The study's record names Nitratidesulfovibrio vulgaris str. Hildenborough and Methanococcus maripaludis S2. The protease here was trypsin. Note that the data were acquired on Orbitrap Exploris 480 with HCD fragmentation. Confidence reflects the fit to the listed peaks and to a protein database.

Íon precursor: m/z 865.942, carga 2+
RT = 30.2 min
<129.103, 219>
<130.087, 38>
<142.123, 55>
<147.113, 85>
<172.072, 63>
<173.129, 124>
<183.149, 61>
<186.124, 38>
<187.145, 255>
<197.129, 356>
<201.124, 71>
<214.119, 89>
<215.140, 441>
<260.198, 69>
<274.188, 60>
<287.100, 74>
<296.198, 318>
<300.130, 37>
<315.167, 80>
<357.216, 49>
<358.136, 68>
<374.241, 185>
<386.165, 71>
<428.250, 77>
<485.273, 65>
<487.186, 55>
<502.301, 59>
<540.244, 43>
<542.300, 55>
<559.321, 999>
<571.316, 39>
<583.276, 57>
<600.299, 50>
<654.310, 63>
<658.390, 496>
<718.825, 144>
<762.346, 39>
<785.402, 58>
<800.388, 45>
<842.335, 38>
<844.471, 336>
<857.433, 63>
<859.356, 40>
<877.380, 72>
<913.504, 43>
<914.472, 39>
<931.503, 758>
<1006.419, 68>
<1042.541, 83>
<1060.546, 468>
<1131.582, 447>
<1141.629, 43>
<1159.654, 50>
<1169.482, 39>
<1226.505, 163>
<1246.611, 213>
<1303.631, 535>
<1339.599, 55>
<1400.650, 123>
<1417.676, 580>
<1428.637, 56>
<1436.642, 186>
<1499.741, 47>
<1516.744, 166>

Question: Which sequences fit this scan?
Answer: ITVNGDAESWVGQNLK
Assignment confidence: confident, 99%

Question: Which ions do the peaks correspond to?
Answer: 129.103 -> y1-H2O | 130.087 -> y1-NH3 | 147.113 -> y1 | 172.072 -> int NG | 173.129 -> int TV-CO | 186.124 -> int VN-CO | 187.145 -> a2 | 197.129 -> b2-H2O | 201.124 -> int TV | 214.119 -> int VN | 215.140 -> b2 | 260.198 -> y2 | 287.100 -> int NGD | 296.198 -> b3-H2O | 300.130 -> int GQN | 315.167 -> int TVN | 357.216 -> y3-NH3 | 358.136 -> int NGDA | 374.241 -> y3 | 386.165 -> int VNGD | 428.250 -> b4 | 485.273 -> b5 | 502.301 -> y4 | 542.300 -> y5-NH3 | 559.321 -> y5 | 583.276 -> b6-NH3 | 600.299 -> b6 | 654.310 -> b7-NH3 | 658.390 -> y6 | 800.388 -> b8 | 844.471 -> y7 | 857.433 -> p-NH3 2+ | 914.472 -> y8-NH3 | 931.503 -> y8 | 1042.541 -> y9-H2O | 1060.546 -> y9 | 1131.582 -> y10 | 1246.611 -> y11 | 1303.631 -> y12 | 1400.650 -> y13-NH3 | 1417.676 -> y13 | 1516.744 -> y14

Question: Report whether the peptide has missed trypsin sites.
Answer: Zero missed sites.

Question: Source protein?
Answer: Tungsten-containing formylmethanofuran dehydrogenase 2 subunit C (fwdC, P0CW43, Methanococcus maripaludis), residues 104 to 119.

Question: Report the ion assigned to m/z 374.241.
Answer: The identity of the m/z 374.241 peak is y3: the last 3 residues (NLK), charge 1+.

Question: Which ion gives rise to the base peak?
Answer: The signal at m/z 559.321 is annotated y5: the last 5 residues (GQNLK), charge 1+.